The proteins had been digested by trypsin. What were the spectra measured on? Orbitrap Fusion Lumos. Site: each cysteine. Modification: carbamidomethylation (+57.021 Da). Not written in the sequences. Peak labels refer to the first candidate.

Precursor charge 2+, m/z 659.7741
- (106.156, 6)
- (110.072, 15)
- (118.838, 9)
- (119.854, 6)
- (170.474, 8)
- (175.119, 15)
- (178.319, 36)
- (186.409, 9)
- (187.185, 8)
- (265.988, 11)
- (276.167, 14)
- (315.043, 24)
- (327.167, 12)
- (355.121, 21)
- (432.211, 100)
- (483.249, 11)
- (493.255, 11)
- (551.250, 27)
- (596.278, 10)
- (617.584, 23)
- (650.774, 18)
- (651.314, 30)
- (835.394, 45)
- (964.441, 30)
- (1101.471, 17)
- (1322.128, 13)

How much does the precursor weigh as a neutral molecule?
1317.534 Da, found by subtracting 1.00728 from the m/z and multiplying the difference by 2.

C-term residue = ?
Arginine [R].

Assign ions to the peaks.
110.072 -> imm. H; 175.119 -> y1; 276.167 -> y2; 355.121 -> b3; 551.250 -> y9^2; 650.774 -> precursor-H2O^2; 835.394 -> y7; 964.441 -> y8

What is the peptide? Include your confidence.
1) CGHEGMAYHTR	99%